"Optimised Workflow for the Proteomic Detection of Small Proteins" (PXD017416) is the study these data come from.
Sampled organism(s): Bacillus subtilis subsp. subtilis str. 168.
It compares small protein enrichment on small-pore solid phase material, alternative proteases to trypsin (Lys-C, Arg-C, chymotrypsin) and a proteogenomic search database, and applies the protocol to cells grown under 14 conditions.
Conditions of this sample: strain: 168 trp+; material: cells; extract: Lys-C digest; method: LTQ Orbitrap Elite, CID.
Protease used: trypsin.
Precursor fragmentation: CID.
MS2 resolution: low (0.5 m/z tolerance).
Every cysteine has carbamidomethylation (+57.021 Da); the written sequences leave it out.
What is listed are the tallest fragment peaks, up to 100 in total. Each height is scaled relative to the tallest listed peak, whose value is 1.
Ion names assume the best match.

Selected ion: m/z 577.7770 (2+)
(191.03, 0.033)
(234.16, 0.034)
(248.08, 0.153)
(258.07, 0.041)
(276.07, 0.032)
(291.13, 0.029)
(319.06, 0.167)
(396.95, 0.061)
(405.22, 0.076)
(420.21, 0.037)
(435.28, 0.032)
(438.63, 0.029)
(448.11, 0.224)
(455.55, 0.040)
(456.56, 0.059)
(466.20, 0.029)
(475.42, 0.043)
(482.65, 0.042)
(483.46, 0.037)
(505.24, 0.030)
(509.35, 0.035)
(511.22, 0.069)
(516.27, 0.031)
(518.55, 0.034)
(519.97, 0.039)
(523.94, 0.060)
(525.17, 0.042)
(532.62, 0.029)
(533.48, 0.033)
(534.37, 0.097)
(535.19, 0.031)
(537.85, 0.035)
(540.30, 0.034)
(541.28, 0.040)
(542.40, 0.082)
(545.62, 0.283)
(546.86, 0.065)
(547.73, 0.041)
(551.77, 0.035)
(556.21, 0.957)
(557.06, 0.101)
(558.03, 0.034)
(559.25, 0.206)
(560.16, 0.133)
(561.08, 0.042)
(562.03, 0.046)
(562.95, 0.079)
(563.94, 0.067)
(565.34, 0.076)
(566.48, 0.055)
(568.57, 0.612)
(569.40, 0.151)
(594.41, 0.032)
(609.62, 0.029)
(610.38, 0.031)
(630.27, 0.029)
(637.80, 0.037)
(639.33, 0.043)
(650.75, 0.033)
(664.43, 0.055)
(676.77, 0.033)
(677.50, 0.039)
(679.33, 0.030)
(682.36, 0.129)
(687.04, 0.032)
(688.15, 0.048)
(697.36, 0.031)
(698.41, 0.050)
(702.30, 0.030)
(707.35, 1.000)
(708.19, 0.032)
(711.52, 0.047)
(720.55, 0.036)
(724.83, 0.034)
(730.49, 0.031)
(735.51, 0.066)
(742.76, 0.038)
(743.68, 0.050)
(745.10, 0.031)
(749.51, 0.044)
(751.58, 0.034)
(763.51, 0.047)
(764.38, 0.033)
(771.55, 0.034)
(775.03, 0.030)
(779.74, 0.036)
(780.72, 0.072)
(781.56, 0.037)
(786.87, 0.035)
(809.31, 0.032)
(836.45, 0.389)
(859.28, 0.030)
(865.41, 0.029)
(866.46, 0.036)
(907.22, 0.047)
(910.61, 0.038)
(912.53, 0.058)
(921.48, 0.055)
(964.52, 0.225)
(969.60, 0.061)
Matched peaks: 234.16 -> y2; 511.22 -> y4; 610.38 -> y5; 707.35 -> y6; 836.45 -> y7; 964.52 -> y9; 191.03 -> b1; 248.08 -> b2; 319.06 -> b3; 448.11 -> b4; 921.48 -> b8; 291.13 -> a3; 420.21 -> a4; 568.57 -> precursor-H2O(2+); 708.19 -> y6 M+1
Sequence: (carb)-FGAEPVNYSK
ID confidence: high, 90%
Next best: none found
Modified residues: carbamylation on the N-terminus
Molecular formula: C52H75N13O17
Calculated monoisotopic mass: 1153.5404 Da
Error: -0.8 ppm
Intensity explained: 37%
From protein: Aerobic glycerol-3-phosphate dehydrogenase (glpD, P18158)
Protein positions: 187-196
Residues whose order the peaks leave open: N7-Y8, S9-K10